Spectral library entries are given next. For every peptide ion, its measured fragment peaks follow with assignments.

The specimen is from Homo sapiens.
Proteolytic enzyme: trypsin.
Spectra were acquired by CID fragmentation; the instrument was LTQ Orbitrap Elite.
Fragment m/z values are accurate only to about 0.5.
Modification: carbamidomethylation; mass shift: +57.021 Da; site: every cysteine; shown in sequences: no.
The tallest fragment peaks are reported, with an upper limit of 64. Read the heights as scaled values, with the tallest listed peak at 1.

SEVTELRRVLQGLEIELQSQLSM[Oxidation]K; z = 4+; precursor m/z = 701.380
381.2 ... 0.18 "y3";
410.5 ... 0.09;
449.2 ... 0.08;
467.0 ... 0.13;
476.2 ... 0.08 "y4-H2O";
494.5 ... 0.10;
575.3 ... 0.11;
601.7 ... 0.12;
610.5 ... 0.09;
612.9 ... 0.09;
614.5 ... 0.11;
618.0 ... 0.10;
618.8 ... 0.29;
622.3 ... 0.13 "y5";
640.3 ... 0.09;
642.7 ... 0.09;
645.5 ... 0.09;
653.0 ... 0.11;
655.5 ... 0.10;
656.4 ... 0.29 "b11²⁺ or b17³⁺";
657.3 ... 0.10;
658.1 ... 0.10;
661.5 ... 0.11;
665.4 ... 0.13;
666.5 ... 0.31;
668.3 ... 0.09;
669.3 ... 0.18;
674.1 ... 0.13;
675.7 ... 0.09;
676.5 ... 0.11;
709.4 ... 0.15 "y6";
716.2 ... 0.15;
717.2 ... 0.20;
722.1 ... 0.18;
727.9 ... 0.33 "b19³⁺";
732.8 ... 0.22;
736.0 ... 0.08;
738.1 ... 0.08;
745.0 ... 0.11;
749.2 ... 0.11;
770.3 ... 0.10;
771.0 ... 0.10;
772.6 ... 0.11;
776.6 ... 0.11;
780.2 ... 0.11;
786.7 ... 0.09;
802.5 ... 0.09;
806.3 ... 0.34 "b14²⁺";
808.3 ... 0.40 "b21³⁺";
809.4 ... 0.17;
820.6 ... 0.08;
822.2 ... 0.10;
829.4 ... 0.08;
831.2 ... 0.12;
837.4 ... 0.26 "y7";
839.0 ... 0.11;
845.4 ... 0.09;
862.6 ... 0.15 "b15²⁺";
864.8 ... 0.11;
868.2 ... 0.09;
886.5 ... 0.10;
927.5 ... 1.00 "b16²⁺";
929.2 ... 0.09;
984.1 ... 0.16
Confidence: 99%